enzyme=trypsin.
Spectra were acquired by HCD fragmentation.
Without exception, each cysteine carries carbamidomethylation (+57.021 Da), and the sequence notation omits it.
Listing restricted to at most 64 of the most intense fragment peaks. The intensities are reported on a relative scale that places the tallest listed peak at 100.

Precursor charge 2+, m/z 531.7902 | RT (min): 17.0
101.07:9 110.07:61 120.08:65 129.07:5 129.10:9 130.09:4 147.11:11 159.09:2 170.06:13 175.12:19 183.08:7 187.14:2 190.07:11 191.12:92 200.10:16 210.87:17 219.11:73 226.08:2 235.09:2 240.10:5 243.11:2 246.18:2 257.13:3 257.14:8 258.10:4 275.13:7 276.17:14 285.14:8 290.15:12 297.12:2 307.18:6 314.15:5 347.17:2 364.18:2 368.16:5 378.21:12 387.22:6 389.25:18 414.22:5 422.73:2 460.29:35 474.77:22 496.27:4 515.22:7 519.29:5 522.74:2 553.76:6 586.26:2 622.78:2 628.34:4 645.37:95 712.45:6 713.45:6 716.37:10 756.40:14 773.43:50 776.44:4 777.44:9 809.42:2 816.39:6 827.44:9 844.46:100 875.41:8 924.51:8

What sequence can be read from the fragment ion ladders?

Precursor m/z 531.7902, charge 2+, neutral mass 1061.566 Da.

y ladder, read from the C-terminal end, beginning with water plus a proton (19.018):
y1 175.12: +156.10 = R
y2 276.17: +101.05 = T
y3 389.25: +113.08 = L/I
y4 460.29: +71.04 = A
y6 645.37: +185.08 = maybe A + N, or G + Q; order not shown
y7 773.43: +128.06 = Q
y8 844.46: +71.03 = A
Last y ion to MH+: 218.11 = maybe A + F; order not shown

b-ion ladder, read starting at the N-terminus, from a single proton (1.007):
b2 219.11: +218.10 = maybe A + F; order not shown
b3 290.15: +71.04 = A

Reading, N- to C-terminus: (218.10 Da)AQ(185.08 Da)ALTR (unresolved stretches are given as masses). L stands for leucine or isoleucine, which have the same mass.

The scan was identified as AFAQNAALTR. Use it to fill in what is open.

Gap 218.10 -> AF (218.106)
Gap 185.08 -> NA (185.080)
Its calculated mass is 1061.562 Da, and the precursor gives 1061.566.

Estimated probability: 99%
Annotation: y8+ = 844.46; y6+ = 645.37; a2+ = 191.12; b2+ = 219.11; F immonium = 120.08; y7+ = 773.43; y4+ = 460.29; y1+ = 175.12; y3+ = 389.25; AQ internal = 200.10; y7-NH3+ = 756.40; y2+ = 276.17; b3+ = 290.15; y7-H2O++ = 378.21; Q immonium = 101.07; y8-NH3+ = 827.44; b5-NH3+ = 515.22; y7++ = 387.22; y8-NH3++ = 414.22; AQN internal = 314.15; y6-NH3+ = 628.34; y9++ = 496.27; NAA internal = 257.13; y8++ = 422.73; b6-NH3+ = 586.26; FAQ internal = 347.17; QN internal = 243.11